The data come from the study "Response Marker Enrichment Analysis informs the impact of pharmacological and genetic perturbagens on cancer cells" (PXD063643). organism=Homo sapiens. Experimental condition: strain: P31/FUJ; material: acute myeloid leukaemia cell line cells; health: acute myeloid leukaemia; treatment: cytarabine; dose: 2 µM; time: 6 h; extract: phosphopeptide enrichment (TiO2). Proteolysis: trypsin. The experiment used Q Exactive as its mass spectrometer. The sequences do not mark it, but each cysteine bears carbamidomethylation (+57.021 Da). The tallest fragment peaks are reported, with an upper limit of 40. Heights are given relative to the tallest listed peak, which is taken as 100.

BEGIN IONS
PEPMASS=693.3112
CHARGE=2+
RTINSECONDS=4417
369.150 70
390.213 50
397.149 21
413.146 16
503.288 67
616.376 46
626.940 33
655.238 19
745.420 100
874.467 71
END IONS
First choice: CAS(+79.97)LEEILSQR
Match probability: 0.99
Competing matches: none close
Elemental formula: C53H93N16O23PS | Theoretical neutral mass: 1384.6058 Da | Cleavages seen: 5 of 10 | Protein match: Pleckstrin homology domain-containing family O member 1 (PLEKHO1, Q53GL0) | Species: Homo sapiens | Observed mass: 1384.608 Da | Order taken from the database: C1-L4, S9-R11
Peak annotations:
- 390.21: y3
- 503.29: y4
- 616.38: y5
- 745.42: y6
- 874.47: y7